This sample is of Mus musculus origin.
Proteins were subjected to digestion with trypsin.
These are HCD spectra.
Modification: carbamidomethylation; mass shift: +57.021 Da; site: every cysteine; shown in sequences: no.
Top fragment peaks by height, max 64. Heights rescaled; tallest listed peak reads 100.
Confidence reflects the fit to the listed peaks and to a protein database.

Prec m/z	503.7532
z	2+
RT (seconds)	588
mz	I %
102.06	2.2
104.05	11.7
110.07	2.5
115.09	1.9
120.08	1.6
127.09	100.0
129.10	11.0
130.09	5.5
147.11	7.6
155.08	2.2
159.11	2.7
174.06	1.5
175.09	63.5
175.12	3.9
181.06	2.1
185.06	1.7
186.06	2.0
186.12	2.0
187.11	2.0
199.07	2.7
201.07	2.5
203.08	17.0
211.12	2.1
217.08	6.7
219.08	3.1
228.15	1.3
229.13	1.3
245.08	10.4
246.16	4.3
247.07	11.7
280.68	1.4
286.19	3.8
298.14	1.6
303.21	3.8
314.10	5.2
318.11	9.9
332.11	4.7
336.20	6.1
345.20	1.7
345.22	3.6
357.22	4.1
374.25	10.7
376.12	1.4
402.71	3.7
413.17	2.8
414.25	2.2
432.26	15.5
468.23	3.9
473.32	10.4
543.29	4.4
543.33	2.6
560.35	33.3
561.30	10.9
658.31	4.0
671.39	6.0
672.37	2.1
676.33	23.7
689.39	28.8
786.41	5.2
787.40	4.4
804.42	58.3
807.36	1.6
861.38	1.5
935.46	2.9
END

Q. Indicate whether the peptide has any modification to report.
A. The answer is no.

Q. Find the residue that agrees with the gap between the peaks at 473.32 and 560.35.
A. With a residue mass of 87.03, serine (S) matches the gap of 87.03.

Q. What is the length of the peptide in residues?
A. Residues: 9.

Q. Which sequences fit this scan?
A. AMDESVARK
Confidence in the match: confident, 99%
Runners-up: nothing close

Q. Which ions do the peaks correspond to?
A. 102.06 immonium E; 104.05 immonium M; 129.10 y1-H2O; 130.09 y1-NH3; 147.11 y1; 159.11 SV-CO internal; 175.09 a2; 187.11 SV internal; 199.07 ES-H2O internal; 203.08 b2; 217.08 ES internal; 219.08 MD-CO internal; 228.15 AR internal; 245.08 DE internal; 247.07 MD internal; 280.68 y5^2; 286.19 y2-NH3; 303.21 y2; 314.10 DES-H2O internal; 318.11 b3; 332.11 DES internal; 336.20 y6-H2O^2; 345.20 y6^2; 357.22 y3-NH3; 374.25 y3; 376.12 MDE internal; 402.71 y7^2; 414.25 SVAR internal; 468.23 y8^2; 473.32 y4; 543.33 y5-NH3; 560.35 y5; 671.39 y6-H2O; 672.37 y6-NH3; 689.39 y6; 786.41 y7-H2O; 787.40 y7-NH3; 804.42 y7; 935.46 y8